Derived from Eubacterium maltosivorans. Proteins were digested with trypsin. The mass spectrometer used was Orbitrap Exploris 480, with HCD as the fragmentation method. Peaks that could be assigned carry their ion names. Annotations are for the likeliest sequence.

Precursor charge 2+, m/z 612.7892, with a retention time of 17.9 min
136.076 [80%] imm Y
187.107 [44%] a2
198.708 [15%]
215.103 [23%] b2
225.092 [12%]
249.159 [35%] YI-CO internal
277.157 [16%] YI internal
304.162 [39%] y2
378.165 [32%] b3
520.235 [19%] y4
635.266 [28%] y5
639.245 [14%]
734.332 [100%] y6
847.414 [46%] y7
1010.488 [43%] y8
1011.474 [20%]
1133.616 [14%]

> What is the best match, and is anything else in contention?
DVYIVDTDER (prob. 99%)

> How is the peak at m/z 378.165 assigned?
The peak at m/z 378.165 is the ion b3, which here means the first 3 residues (DVY), charge 1+.

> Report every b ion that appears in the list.
b2 and b3.